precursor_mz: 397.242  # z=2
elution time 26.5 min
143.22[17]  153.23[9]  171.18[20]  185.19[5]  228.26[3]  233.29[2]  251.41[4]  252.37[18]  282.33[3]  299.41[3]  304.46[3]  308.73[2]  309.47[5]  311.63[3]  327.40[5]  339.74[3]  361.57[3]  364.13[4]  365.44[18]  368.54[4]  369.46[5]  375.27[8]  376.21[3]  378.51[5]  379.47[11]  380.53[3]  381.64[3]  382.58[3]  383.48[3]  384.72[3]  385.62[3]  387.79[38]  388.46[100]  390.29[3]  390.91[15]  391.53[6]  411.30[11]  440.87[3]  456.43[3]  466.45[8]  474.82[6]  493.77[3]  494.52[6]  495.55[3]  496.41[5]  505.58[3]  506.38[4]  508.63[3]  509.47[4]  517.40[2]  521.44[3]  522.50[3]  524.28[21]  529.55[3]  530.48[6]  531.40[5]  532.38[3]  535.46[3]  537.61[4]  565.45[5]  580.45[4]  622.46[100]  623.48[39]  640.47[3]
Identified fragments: y1 +K(+6) (153.23), y2 +V (252.37), y3 +I (365.44), y4 +E (494.52), b3-H2O (282.33), b4-H2O (411.30), b5-H2O (524.28), precursor-H2O++ (388.46), y4 isotope (495.55)
Possible sequences: {"EGLEIVK(+6)": "firm, 98%"}
Modified residues: a heavy SILAC label on K7; Elemental formula: C29[13C]6H62N8O12; Monoisotopic mass: 792.4688 Da; Explained intensity: 31%; Backbone bonds with an ion: 4 of 6; Protein: X-ray repair cross-complementing protein 5 (XRCC5, P13010); Residues: 203-209; Species: Homo sapiens; Measured neutral mass: 792.469 Da

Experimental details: organism=Homo sapiens. Recorded for this sample: strain: HCT116; material: cells; treatment: anti-FLAG immunoprecipitation (iChIP of p16INK4A locus). Digest: trypsin. Setup: LTQ Orbitrap Velos, CID. The fragment scans are low resolution (about ±0.5 m/z).